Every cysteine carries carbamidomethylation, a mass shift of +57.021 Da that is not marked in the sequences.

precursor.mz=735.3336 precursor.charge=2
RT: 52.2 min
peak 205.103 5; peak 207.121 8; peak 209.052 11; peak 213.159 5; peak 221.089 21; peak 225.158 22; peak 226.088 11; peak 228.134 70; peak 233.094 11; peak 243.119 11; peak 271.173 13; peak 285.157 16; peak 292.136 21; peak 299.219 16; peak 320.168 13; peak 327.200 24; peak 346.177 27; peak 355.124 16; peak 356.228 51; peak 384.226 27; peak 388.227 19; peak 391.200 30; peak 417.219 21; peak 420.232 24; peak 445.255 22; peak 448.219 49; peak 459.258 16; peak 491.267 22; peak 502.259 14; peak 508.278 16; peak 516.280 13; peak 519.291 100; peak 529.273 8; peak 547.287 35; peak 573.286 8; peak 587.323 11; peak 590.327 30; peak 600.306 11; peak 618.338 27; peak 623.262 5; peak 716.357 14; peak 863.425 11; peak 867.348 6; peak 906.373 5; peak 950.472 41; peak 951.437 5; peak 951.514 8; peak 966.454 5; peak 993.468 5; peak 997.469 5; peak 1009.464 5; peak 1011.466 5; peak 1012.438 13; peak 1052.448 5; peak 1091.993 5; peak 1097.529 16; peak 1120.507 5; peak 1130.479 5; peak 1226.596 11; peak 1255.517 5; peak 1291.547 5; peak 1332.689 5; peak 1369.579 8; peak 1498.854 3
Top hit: ENEFSFENNAIR
Assignment confidence: fairly high
PTMs: none
Precursor error: -3.8 ppm
Peak identities: y5 = 587.32, y6 = 716.36, y7 = 863.43, y8 = 950.47, y9 = 1097.53, y10 = 1226.60, y2-NH3 = 271.17, b3-H2O = 355.12

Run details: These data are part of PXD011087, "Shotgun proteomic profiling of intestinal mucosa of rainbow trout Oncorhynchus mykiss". Organism of origin: Oncorhynchus mykiss. The sample: material: posterior intestinal mucosa; treatment: Yersinia ruckeri biotype 2 (A7959-11) bath exposure; time: 3 days post exposure; extract: FASP tryptic digest. Digested with trypsin. The instrument in this experiment was TripleTOF 5600.